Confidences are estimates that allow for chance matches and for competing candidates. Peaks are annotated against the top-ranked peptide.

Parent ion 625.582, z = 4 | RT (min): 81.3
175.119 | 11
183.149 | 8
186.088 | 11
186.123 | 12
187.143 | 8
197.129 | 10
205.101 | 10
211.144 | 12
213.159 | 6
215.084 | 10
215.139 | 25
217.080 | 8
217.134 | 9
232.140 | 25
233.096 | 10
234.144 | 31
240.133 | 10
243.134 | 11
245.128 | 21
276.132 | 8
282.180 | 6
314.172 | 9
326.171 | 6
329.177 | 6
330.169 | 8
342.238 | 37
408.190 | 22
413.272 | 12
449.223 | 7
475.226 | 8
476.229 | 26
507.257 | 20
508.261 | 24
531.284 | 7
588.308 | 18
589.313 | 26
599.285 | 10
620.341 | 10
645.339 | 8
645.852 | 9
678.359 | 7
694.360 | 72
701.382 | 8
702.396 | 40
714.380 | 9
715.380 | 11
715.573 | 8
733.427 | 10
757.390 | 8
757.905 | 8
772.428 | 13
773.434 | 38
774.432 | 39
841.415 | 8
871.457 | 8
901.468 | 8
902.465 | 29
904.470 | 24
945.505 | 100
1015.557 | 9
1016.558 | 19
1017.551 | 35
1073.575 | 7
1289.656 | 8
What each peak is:
ion	m/z
y2 +SK	234.144
y4 +C[Carbamidomethyl]L	507.257
y5 +L	620.341
y6 +I	733.427
y8 +PD	945.505
y11 +SEK	1289.656
y11^2	645.339
b5	531.284
b6 +Y	694.360
b7 +F	841.415
y4-H2O^2	245.128
y13-NH3^2	757.390
int PDI	326.171
int PFY	408.190
int PDILC[Carbamidomethyl]	599.285
ID: TGKPFYFQQLSEKPDILC[Carbamidomethyl]LSK (highly likely, 90%)
Modifications: carbamidomethylation on C18
Chemical formula: C115H179N27O33S
Calculated monoisotopic mass: 2498.2879 Da
Protein: Aminotransferase class III-fold pyridoxal phosphate-dependent enzyme (IGS65_005980, A0AAX1K179)
Position in protein: 240-260
Species: Streptococcus mutans
Order not shown by the fragments: T1-F5, Q8-L10, S11-K13, P14-D15, C18-L19, S20-K21

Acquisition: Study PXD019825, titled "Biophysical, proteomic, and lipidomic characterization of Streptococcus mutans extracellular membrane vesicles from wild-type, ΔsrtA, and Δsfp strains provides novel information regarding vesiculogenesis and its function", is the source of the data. The sample comes from Streptococcus mutans serotype C. Enzyme: trypsin. The instrument was Q Exactive HF.